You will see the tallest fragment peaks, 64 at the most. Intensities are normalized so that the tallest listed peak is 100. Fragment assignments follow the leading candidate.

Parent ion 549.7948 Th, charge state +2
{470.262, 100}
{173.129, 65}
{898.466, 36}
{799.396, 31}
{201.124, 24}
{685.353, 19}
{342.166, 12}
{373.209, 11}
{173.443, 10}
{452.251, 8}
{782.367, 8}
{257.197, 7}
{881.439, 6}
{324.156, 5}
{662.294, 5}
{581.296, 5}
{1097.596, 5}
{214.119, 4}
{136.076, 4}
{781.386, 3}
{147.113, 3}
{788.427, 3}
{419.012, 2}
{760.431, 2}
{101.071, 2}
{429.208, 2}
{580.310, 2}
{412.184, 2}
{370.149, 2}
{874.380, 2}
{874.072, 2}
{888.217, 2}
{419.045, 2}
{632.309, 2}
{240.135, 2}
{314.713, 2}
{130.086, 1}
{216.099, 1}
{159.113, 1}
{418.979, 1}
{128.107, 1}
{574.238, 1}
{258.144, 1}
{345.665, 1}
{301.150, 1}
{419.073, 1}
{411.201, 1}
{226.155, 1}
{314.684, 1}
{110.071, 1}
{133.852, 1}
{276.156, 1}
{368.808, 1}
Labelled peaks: 147.113: y1 +K; 276.156: y2 +E; 373.209: y3 +P; 470.262: y4 +P; 685.353: y6 +SQ; 799.396: y7 +N; 898.466: y8 +V; 201.124: b2 +SI; 130.086: y1-NH3; 258.144: y2-H2O; 452.251: y4-H2O; 580.310: y5-H2O; 581.296: y5-NH3; 781.386: y7-H2O; 782.367: y7-NH3; 881.439: y8-NH3; 173.129: a2; 214.119: int. VN; 216.099: int. SQ; 301.150: int. VNS; 324.156: int. PPE; 429.208: int. VNSQ; 101.071: imm(Q)
Interpretation: SIVNSQPPEK (99%)
Modified residues: none; Elemental formula: C47H79N13O17; Calculated mass: 1097.5717 Da; Neutral mass: 1097.575 Da

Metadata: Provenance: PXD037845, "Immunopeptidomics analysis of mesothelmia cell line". Species: Homo sapiens. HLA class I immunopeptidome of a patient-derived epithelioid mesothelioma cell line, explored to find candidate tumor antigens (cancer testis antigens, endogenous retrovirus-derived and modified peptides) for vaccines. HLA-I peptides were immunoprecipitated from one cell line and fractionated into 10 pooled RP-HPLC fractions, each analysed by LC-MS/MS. The samples were not digested with a protease. MS used: Orbitrap Fusion.